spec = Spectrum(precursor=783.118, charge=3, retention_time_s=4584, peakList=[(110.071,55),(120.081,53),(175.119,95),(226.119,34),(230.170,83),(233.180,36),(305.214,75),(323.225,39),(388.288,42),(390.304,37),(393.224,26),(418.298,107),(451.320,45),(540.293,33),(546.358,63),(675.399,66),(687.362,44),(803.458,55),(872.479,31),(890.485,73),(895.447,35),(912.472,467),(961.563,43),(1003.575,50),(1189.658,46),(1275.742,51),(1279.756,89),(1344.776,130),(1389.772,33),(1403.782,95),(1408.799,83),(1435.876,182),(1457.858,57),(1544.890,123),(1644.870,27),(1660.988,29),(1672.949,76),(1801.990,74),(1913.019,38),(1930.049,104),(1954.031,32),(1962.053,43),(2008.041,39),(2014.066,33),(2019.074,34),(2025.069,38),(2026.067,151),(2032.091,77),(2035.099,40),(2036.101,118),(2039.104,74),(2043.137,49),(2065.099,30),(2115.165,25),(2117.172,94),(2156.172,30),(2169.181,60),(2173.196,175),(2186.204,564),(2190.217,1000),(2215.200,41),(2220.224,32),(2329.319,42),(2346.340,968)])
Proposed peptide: [+304.2071]-LQEQSIK[+304.2071]PQFFAFR - secure
Modified residues: a TMTpro tag on the N-terminus and a TMTpro tag on K7; Share of listed intensity explained: 32%
Assignments:
ion	m/z
imm F	120.081
y1	175.119
intact tag	305.214
a1	390.304
y3	393.224
b1	418.298
y4	540.293
b2	546.358
b3	675.399
y5	687.362
b4	803.458
b5-H2O	872.479
b5	890.485
y7-NH3	895.447
y7	912.472
b6	1003.575
y8	1344.776
b7	1435.876
y9	1457.858
y10	1544.890
b9	1660.988
y11	1672.949
y12	1801.990
y13-NH3	1913.019
y13	1930.049

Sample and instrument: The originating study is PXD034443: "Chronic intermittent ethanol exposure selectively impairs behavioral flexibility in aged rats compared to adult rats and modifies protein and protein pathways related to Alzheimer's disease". Organism(s): Rattus norvegicus. enzyme=trypsin. Mass spectrometer: Q Exactive HF.